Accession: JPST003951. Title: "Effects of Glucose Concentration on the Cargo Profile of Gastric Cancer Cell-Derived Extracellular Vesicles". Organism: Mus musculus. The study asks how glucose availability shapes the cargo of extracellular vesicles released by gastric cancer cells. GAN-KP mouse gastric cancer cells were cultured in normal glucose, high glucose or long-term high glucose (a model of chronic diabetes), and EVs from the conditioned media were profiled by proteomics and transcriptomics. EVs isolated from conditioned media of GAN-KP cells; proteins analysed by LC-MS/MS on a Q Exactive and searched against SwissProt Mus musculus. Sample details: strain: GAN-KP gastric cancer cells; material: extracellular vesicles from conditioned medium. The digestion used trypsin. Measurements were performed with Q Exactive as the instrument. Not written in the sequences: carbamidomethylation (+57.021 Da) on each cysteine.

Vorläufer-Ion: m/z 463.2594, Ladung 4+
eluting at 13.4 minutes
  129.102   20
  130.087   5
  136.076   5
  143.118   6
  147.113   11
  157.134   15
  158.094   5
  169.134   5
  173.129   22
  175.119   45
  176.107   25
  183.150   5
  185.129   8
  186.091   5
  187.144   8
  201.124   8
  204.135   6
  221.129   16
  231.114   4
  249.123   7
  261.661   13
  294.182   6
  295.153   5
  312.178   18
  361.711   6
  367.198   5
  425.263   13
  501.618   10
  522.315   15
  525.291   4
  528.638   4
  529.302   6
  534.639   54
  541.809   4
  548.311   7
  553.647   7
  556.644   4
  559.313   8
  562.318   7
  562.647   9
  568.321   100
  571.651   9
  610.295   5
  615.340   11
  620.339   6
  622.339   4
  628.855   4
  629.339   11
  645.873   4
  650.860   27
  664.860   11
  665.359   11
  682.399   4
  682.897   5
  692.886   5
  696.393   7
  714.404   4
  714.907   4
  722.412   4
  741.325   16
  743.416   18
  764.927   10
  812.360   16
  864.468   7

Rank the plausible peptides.
- FTVTQRPRPSSAPLHR, very strong

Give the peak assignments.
[(158.094, "y1-NH3"), (173.129, "TV-CO internal"), (175.119, "y1"), (201.124, "TV internal"), (221.129, "a2"), (231.114, "b2-H2O"), (249.123, "b2"), (261.661, "y4++"), (295.153, "y2-NH3"), (312.178, "y2"), (425.263, "y3"), (501.618, "y13+++"), (522.315, "y4"), (534.639, "y14+++"), (559.313, "y10++"), (568.321, "y15+++"), (620.339, "b11-H2O++"), (628.855, "y11-NH3++"), (629.339, "b11++"), (664.860, "b12++"), (665.359, "b12++ 13C"), (692.886, "y12-NH3++"), (864.468, "y8")]

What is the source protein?
Basement membrane-specific heparan sulfate proteoglycan core protein (Hspg2, E9PZ16), residues 1011 to 1026.

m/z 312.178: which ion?
The peak at m/z 312.178 is y2: the last 2 residues (HR), charge 1+.

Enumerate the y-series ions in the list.
y1, y2, y3, y4, y8, y10, y13, y14 and y15.

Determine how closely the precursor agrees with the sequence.
Theoretical m/z = 463.2591, thus error = +0.8 ppm.